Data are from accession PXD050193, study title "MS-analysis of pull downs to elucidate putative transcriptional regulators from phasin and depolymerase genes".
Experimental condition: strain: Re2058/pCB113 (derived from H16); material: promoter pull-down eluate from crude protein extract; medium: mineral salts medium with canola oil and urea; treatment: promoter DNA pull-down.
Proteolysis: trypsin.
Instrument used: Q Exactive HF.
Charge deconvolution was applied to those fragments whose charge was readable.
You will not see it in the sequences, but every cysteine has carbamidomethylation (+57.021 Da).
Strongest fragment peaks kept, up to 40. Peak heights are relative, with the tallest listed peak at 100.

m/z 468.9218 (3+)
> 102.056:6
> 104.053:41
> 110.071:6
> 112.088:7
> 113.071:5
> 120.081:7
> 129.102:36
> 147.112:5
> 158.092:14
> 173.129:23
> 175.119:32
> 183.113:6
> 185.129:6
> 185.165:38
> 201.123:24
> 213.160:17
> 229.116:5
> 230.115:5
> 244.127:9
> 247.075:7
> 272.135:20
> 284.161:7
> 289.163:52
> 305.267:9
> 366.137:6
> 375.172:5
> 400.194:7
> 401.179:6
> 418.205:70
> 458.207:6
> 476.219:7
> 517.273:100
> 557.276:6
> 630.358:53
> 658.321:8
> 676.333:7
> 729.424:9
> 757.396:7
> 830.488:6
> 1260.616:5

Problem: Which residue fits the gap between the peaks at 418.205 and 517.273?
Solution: Gap of 99.068 observed, consistent with residue mass 99.068 for valine (V).

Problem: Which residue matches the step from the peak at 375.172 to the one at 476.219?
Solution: Between the peaks lies a gap of 101.047, matching threonine (T), for which the residue mass is 101.048.

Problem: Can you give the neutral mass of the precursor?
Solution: That works out to 1403.744 Da: (m/z − 1.00728) × 3.

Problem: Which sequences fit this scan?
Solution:
* MDKTVTVLVENR (0.99)

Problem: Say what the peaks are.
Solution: 517.27 y(4), 418.21 y(3), 630.36 y(5), 289.16 y(2), 104.05 Imm-M, 185.17 internal VL-CO, 175.12 y(1), 201.12 internal TV, 173.13 internal TV-CO, 272.14 y(2)-NH3, 213.16 internal VL, 158.09 y(1)-NH3, 244.13 internal DK, 729.42 y(6), 658.32 b(6)-H2O, 247.08 b(2), 112.09 Imm-R-NH3, 676.33 b(6), 476.22 b(4), 400.19 y(3)-H2O, 757.40 b(7)-H2O, 401.18 y(3)-NH3, 458.21 b(4)-H2O, 557.28 b(5)-H2O, 183.11 internal TV-H2O, 102.06 Imm-E, 375.17 b(3)

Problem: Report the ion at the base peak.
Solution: That's y(4) at m/z 517.273, in other words the last 4 residues (VENR), charge 1+.

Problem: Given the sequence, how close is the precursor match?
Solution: Taking 468.9220 as the calculated m/z, the error equals -0.5 ppm.

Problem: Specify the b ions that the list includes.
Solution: b2, b3, b4 and b6.

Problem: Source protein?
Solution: Small ribosomal subunit protein uS17 (rpsQ, Q0K628), residues 24 to 35.